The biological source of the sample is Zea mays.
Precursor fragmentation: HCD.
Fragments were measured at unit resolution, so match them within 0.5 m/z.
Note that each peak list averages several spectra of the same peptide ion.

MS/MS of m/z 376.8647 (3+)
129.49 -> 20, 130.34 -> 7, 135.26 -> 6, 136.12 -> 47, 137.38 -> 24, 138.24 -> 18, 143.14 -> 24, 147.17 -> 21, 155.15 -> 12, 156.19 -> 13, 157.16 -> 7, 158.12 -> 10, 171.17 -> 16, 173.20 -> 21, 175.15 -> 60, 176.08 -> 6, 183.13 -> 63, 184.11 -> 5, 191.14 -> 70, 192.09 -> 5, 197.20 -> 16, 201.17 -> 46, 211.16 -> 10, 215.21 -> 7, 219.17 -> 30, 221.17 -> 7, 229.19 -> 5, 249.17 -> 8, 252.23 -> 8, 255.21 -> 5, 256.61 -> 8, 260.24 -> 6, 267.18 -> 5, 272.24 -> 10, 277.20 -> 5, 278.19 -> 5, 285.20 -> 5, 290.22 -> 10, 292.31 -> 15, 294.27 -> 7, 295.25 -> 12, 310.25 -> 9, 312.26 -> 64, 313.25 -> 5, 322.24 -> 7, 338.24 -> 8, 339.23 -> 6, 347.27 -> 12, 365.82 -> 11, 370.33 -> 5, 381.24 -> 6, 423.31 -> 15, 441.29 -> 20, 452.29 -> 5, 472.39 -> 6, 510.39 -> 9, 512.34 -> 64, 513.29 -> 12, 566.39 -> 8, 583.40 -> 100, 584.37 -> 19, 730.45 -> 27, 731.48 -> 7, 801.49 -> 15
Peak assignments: 158.12 y1-NH3, 175.15 y1, 201.17 a2, 211.16 b2-H2O, 221.17 y3 2+, 229.19 b2, 292.31 y5 2+, 294.27 y2-H2O, 295.25 y2-NH3, 310.25 b3-H2O, 312.26 y2, 365.82 y6 2+, 381.24 b4-H2O, 423.31 y3-H2O, 441.29 y3, 512.34 y4, 513.29 y4 isotope, 566.39 y5-NH3, 583.40 y5, 584.37 y5 isotope, 730.45 y6, 731.48 y6 isotope, 801.49 y7
Candidate: EVVAFAAEHR - 99%
Molecular formula: C50H77N15O15
Intensity explained: 49%
Bond coverage: 8 of 9